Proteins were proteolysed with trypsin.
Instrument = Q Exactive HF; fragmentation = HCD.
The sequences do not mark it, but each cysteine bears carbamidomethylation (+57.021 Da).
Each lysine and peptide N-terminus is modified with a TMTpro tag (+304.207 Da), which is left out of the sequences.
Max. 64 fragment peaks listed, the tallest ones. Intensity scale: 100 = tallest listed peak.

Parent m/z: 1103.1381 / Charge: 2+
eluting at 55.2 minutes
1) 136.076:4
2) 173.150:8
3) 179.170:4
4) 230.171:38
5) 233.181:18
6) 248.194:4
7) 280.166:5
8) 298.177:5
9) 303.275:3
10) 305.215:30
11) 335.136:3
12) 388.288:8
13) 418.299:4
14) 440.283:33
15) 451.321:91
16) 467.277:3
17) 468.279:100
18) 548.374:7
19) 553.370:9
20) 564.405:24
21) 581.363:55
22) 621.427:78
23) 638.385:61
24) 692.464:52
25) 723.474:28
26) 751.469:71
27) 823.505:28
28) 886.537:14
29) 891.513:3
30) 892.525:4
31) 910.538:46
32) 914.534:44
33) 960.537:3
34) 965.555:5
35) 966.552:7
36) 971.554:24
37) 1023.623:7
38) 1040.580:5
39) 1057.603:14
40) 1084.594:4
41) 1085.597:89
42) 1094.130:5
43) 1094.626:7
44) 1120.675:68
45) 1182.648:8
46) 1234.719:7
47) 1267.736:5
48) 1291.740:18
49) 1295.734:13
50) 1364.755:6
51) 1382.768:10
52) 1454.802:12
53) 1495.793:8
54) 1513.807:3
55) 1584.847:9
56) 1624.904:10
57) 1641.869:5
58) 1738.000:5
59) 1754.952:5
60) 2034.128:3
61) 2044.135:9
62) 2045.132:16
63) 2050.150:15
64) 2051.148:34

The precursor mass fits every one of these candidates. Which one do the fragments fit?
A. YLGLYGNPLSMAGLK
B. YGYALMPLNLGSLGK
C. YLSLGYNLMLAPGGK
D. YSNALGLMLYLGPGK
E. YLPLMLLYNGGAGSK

A (YLGLYGNPLSMAGLK). The b and y ions that match come to 27 for A, 6 for B, 6 for C, 4 for D and 6 for E.

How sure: 99%
Assigned peaks: imm Y at 136.076 | int. PLS-H2O at 280.166 | int. PLS at 298.177 | whole tag at 305.215 | int. YGN at 335.136 | a1 at 440.283 | y1 at 451.321 | b1 at 468.279 | a2 at 553.370 | y2 at 564.405 | b2 at 581.363 | y3 at 621.427 | b3 at 638.385 | y4 at 692.464 | a4 at 723.474 | b4 at 751.469 | y5 at 823.505 | a5 at 886.537 | y6-H2O at 892.525 | y6 at 910.538 | b5 at 914.534 | b6 at 971.554 | y7 at 1023.623 | a7 at 1057.603 | b7 at 1085.597 | p-H2O++ at 1094.130 | p-NH3++ at 1094.626 | y8 at 1120.675 | b8 at 1182.648 | y9 at 1234.719 | a9 at 1267.736 | y10 at 1291.740 | b9 at 1295.734 | b10-H2O at 1364.755 | b10 at 1382.768 | y11 at 1454.802 | b11-H2O at 1495.793 | b11 at 1513.807 | b12 at 1584.847 | y13 at 1624.904 | b13 at 1641.869 | y14 at 1738.000 | b14 at 1754.952